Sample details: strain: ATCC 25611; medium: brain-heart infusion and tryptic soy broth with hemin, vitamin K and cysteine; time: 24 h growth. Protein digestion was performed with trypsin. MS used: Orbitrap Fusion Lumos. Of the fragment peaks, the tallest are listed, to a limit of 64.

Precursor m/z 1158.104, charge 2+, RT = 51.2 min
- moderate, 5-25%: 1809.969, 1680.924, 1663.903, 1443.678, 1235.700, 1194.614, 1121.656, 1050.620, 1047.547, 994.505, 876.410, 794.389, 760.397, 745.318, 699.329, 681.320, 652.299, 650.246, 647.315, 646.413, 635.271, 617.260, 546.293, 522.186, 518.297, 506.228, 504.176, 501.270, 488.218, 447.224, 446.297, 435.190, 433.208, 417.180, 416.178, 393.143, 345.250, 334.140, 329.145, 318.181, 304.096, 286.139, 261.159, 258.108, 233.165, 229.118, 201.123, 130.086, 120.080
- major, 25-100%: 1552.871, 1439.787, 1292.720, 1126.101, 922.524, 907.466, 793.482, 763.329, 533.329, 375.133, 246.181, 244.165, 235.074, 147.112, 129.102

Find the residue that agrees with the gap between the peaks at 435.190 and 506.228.
The gap is 71.038, which matches alanine (A), residue mass 71.037.

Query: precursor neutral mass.
2314.193 Da, found by subtracting 1.00728 from the m/z and multiplying the difference by 2.

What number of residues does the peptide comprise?
It contains 21 residues.

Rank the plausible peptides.
ISM(+15.99)SAEQIFGNAKEFISTVVK
Chance of being right: 99%

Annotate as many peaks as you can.
120.080 (imm(F)) | 129.102 (y1-H2O) | 130.086 (y1-NH3) | 147.112 (y1) | 201.123 (b2) | 233.165 (IF-CO internal) | 235.074 (SM(+15.99) internal) | 246.181 (y2) | 258.108 (EQ internal) | 261.159 (IF internal) | 318.181 (IFG internal) | 329.145 (AEQ internal) | 345.250 (y3) | 393.143 (SM(+15.99)SA internal) | 416.178 (SAEQ internal) | 417.180 (b4-H2O) | 435.190 (b4) | 446.297 (y4) | 488.218 (b5-H2O) | 506.228 (b5) | 518.297 (KEFI internal) | 533.329 (y5) | 617.260 (b6-H2O) | 635.271 (b6) | 646.413 (y6) | 699.329 (b7-CH4SO) | 745.318 (b7-H2O) | 763.329 (b7) | 793.482 (y7) | 876.410 (b8) | 922.524 (y8) | 1050.620 (y9) | 1121.656 (y10) | 1126.101 (precursor-CH4SO++) | 1235.700 (y11) | 1292.720 (y12) | 1439.787 (y13) | 1552.871 (y14) | 1663.903 (y15-NH3) | 1680.924 (y15) | 1809.969 (y16)

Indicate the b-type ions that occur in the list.
b2, b4, b5, b6, b7 and b8.